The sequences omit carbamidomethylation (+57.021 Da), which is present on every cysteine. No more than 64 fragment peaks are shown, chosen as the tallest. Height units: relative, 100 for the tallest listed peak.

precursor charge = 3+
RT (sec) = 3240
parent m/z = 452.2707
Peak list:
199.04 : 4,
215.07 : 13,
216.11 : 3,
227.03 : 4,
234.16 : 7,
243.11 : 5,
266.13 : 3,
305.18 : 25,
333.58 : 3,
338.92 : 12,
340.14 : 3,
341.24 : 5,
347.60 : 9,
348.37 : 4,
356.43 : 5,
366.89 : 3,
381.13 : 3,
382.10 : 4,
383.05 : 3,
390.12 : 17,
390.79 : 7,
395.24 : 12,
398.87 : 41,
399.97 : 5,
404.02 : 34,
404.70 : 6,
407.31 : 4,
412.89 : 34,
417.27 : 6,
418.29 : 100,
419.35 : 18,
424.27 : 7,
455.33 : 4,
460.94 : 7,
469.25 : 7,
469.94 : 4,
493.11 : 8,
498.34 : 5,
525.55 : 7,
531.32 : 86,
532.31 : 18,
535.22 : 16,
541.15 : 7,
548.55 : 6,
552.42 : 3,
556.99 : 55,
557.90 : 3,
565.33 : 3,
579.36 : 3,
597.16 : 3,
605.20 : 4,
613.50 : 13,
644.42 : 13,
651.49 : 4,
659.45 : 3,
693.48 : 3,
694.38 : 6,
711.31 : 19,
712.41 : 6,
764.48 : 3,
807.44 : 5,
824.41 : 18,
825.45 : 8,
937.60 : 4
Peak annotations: nothing assigned
Interpretation: unknown
Observed mass: 1353.790 Da

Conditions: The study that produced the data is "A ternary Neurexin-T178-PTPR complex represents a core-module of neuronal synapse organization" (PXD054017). Organisms in this study: Mus musculus and Rattus norvegicus. Conditions of this sample: material: brain membrane fraction; treatment: control IgG affinity purification; method: Orbitrap Elite, CID top10. Proteolysis was carried out with trypsin. Fragmentation mode: CID. Expect fragment mass errors of up to 0.5 m/z.